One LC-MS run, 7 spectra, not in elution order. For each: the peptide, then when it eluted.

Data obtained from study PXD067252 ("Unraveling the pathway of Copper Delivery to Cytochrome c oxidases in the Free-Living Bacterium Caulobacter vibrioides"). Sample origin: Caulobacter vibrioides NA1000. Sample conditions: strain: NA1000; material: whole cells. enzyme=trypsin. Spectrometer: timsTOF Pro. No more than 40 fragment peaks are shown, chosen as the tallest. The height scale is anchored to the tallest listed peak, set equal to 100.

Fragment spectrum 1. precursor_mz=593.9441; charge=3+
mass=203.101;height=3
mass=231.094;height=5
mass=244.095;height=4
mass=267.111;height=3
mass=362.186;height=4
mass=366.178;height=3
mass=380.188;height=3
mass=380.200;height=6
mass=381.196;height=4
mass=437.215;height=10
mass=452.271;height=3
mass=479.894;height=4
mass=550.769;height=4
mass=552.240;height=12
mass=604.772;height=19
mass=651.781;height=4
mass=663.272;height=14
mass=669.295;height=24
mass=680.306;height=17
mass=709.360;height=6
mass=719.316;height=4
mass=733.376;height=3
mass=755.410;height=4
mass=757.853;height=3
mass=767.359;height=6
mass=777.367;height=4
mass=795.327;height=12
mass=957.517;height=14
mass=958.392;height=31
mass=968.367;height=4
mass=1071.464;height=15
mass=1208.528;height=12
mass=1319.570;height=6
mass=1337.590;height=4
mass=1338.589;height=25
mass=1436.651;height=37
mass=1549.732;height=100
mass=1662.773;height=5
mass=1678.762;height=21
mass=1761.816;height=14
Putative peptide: TELVEHLYDQDFDR, 0.99
Fragment annotation:
1549.73,y12
1436.65,y11
958.39,y7
669.30,y10 2+
1678.76,y13
604.77,y9 2+
680.31,y5
1071.46,y8
663.27,y5-NH3
552.24,y4
795.33,y6
1208.53,y9
437.22,y3
1319.57,y10-H2O
709.36,b6
231.09,b2
550.77,b9 2+
244.10,internal DQ
1337.59,y10
366.18,internal VEH
267.11,internal EH
203.10,a2
RT: 35.0 min

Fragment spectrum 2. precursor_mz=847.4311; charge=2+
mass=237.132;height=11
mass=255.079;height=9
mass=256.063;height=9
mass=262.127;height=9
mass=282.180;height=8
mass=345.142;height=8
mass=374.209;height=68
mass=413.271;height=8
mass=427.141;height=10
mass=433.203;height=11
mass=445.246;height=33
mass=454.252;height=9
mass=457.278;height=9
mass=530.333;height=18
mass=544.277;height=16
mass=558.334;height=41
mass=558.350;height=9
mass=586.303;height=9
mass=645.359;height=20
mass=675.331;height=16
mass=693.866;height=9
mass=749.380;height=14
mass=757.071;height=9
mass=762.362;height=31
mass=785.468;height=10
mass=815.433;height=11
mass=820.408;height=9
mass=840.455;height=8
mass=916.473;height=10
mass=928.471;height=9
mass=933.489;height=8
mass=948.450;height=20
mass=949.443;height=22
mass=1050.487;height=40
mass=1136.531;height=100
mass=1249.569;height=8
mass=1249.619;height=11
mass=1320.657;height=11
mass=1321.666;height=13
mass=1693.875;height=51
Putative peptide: M(ox)LLALSTWSEIEER, 0.99
Fragment annotation:
1136.53,y9
374.21,b3
558.33,b5
445.25,b4
762.36,y6
645.36,b6
948.45,y7
530.33,a5
675.33,y5
1321.67,y11 M+1
1320.66,y11
433.20,y3
815.43,precursor-CH4SO 2+
1249.62,y10
RT: 42.9 min

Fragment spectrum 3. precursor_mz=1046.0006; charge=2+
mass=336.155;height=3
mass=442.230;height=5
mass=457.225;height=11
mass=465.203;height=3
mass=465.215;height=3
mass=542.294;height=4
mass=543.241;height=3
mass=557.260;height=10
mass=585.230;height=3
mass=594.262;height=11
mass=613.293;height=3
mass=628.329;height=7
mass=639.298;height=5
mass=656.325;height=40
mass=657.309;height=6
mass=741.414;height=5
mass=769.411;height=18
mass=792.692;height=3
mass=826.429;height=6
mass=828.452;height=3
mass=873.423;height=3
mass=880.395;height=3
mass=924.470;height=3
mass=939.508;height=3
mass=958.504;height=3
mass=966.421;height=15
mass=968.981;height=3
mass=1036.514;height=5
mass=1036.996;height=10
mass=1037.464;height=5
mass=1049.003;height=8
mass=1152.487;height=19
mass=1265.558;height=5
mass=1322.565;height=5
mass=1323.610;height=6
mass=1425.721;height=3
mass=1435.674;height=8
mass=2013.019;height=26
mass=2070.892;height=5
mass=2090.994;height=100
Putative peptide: AQIEDVIGLDASDAVEC(cam)SAK, 0.99
Fragment annotation:
2090.99,precursor
656.33,b6
1152.49,y11
769.41,b7
966.42,y9
594.26,y5
557.26,b5
1037.00,precursor-H2O 2+
1435.67,y14
628.33,a6
826.43,b8
442.23,b4
741.41,a7
1037.46,y10
639.30,b6-NH3
1036.51,b10-H2O
1265.56,y12
1322.57,y13
939.51,b9
465.22,y4
RT: 39.0 min

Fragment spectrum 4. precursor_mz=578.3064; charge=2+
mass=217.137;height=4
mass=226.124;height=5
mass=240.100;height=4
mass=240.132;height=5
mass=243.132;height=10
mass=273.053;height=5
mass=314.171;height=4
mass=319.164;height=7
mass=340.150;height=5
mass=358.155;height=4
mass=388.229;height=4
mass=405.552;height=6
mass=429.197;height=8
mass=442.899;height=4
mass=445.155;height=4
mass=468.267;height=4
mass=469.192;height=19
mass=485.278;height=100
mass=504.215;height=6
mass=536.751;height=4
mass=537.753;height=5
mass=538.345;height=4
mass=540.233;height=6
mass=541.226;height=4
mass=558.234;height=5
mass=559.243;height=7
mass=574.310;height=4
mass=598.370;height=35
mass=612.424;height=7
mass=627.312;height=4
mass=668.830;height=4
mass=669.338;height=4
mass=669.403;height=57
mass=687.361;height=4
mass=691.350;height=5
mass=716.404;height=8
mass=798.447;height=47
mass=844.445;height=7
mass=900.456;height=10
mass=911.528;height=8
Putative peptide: EDLEALPGVGR, 0.99
Fragment annotation:
485.28,y5
669.40,y7
798.45,y8
598.37,y6
469.19,b4-H2O
243.13,internal LE
429.20,internal DLEA
911.53,y9
540.23,b5-H2O
340.15,b3-H2O
558.23,b5
314.17,internal LEA
358.16,b3
388.23,y4
RT: 33.6 min

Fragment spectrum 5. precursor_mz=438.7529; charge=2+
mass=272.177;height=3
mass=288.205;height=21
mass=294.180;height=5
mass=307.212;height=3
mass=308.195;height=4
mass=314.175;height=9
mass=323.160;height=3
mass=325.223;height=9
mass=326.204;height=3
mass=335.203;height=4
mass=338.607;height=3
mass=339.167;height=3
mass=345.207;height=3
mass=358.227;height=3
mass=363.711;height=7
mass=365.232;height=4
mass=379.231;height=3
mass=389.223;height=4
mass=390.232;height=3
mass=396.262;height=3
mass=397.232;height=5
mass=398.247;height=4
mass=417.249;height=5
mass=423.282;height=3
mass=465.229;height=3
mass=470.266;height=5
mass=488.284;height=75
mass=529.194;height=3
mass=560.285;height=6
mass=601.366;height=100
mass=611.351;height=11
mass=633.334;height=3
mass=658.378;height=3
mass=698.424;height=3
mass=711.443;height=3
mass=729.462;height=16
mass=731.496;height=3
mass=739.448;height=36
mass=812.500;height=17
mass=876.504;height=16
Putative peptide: M(ox)KIAEIR, 0.99
Fragment annotation:
601.37,y5
488.28,y4
288.21,y2
729.46,y6
876.50,precursor
325.22,b3-CH4SO
417.25,y3
470.27,y4-H2O
365.23,y6 2+
389.22,b3
396.26,b4-CH4SO
711.44,y6-H2O
RT: 16.7 min

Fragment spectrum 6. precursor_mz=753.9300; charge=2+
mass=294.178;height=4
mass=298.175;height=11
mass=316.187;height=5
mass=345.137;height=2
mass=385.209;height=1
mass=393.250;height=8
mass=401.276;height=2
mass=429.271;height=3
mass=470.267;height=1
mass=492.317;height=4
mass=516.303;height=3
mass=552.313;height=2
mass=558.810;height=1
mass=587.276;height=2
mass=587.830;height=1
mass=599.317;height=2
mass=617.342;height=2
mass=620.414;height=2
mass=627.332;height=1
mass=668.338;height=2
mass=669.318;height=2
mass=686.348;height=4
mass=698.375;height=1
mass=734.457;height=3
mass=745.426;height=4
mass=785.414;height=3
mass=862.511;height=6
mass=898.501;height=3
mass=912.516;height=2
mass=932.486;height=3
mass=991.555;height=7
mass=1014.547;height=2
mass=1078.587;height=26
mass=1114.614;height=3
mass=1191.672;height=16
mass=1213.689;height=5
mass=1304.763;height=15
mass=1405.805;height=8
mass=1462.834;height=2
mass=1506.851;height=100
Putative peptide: TTLLSEQNKVVFK, 0.99
Fragment annotation:
1506.85,precursor
1078.59,y9
1191.67,y10
1304.76,y11
298.18,b3-H2O
1405.81,y12
393.25,y3
991.56,y8
862.51,y7
316.19,b3
1213.69,b11
492.32,y4
745.43,precursor-NH3 2+
294.18,y2
1114.61,b10
734.46,y6
429.27,b4
516.30,b5
401.28,a4
620.41,y5
627.33,b6-H2O
587.83,y10-NH3 2+
RT: 31.8 min

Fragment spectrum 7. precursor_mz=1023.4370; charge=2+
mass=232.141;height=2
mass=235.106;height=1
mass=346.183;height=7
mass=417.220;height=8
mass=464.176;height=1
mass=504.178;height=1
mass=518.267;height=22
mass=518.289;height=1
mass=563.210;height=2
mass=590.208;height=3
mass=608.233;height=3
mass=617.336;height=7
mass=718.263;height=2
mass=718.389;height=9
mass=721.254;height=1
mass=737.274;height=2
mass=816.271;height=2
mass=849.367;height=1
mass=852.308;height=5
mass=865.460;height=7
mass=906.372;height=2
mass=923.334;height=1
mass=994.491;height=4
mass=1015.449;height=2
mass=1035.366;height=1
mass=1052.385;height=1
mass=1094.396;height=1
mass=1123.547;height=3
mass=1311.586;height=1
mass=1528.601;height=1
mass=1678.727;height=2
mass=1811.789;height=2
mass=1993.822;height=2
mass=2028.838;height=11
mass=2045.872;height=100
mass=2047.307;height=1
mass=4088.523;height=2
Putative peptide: YADNGSEDAEEFTVTANGR, 0.99
Fragment annotation:
2045.87,precursor
518.27,y5
718.39,y7
417.22,y4
617.34,y6
346.18,y3
865.46,y8
852.31,b8
994.49,y9
608.23,b6
1123.55,y10
232.14,y2
906.37,y17 2+
1678.73,y16-H2O
1811.79,y17
737.27,b7
464.18,b4
923.33,b9
1052.39,b10
504.18,b5-NH3
235.11,b2
1528.60,b14
1035.37,b10-NH3
RT: 29.3 min